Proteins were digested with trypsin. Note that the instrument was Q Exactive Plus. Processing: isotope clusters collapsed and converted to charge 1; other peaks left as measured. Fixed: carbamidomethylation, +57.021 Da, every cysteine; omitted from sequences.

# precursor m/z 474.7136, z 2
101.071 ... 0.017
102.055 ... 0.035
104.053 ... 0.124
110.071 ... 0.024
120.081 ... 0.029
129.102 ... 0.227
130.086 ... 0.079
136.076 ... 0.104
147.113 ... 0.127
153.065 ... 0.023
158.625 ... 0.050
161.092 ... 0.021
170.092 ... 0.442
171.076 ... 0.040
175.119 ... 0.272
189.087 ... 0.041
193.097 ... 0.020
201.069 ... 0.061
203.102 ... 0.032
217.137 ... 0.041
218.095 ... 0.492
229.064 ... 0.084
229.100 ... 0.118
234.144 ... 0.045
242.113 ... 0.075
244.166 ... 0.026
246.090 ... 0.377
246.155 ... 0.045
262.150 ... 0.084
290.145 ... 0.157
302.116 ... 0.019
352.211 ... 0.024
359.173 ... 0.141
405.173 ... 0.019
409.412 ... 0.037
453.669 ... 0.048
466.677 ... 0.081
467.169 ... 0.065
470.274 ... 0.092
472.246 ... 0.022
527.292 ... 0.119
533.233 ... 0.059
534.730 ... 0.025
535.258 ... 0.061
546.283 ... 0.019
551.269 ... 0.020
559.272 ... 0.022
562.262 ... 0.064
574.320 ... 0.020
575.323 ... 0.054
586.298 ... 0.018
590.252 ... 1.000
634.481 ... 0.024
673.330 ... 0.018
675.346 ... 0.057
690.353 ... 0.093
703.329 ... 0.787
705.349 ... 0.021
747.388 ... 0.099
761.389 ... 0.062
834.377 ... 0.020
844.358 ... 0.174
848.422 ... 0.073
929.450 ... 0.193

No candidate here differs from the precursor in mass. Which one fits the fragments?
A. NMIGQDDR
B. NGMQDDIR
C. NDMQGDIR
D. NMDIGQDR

A, sequence NMIGQDDR. Matched ions (b and y): 9 for A, 2 for B, 2 for C and 5 for D.

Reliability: 99%
Fragment annotation:
m/z 101.07: immonium Q
m/z 104.05: immonium M
m/z 175.12: y1
m/z 218.10: a2
m/z 229.06: b2-NH3
m/z 246.09: b2
m/z 290.15: y2
m/z 359.17: b3
m/z 405.17: y3
m/z 533.23: y4
m/z 590.25: y5
m/z 703.33: y6
m/z 834.38: y7